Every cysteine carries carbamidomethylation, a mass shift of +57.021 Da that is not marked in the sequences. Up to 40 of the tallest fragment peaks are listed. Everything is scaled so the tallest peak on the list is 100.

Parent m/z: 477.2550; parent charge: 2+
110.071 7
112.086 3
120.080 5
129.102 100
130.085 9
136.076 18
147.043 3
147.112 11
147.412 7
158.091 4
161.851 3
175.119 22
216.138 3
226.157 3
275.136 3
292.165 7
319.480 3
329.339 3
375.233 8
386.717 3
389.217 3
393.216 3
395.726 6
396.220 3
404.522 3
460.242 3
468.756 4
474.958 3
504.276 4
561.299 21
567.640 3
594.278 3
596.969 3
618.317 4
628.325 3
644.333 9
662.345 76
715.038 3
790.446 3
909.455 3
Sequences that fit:
1) YKTGESLR - 99%
PTMs: none
Precursor mass error: -2.5 ppm
Neutral mass: 952.495 Da
Assignments:
110.071 7 n/a
112.086 3 immonium R-NH3
120.080 5 n/a
129.102 100 n/a
130.085 9 n/a
136.076 18 immonium Y
147.043 3 n/a
147.112 11 n/a
147.412 7 n/a
158.091 4 y1-NH3
161.851 3 n/a
175.119 22 y1
216.138 3 n/a
226.157 3 n/a
275.136 3 b2-NH3
292.165 7 b2
319.480 3 n/a
329.339 3 n/a
375.233 8 y3
386.717 3 y7-H2O(2+)
389.217 3 n/a
393.216 3 b3
395.726 6 y7(2+)
396.220 3 n/a
404.522 3 n/a
460.242 3 n/a
468.756 4 n/a
474.958 3 n/a
504.276 4 y4
561.299 21 y5
567.640 3 n/a
594.278 3 n/a
596.969 3 n/a
618.317 4 n/a
628.325 3 n/a
644.333 9 y6-H2O
662.345 76 y6
715.038 3 n/a
790.446 3 y7
909.455 3 n/a

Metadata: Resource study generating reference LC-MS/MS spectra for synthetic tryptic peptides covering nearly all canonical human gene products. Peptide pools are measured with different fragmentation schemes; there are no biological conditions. Sample details: run type: standard. The method of fragmentation was HCD. Source: synthetic peptides.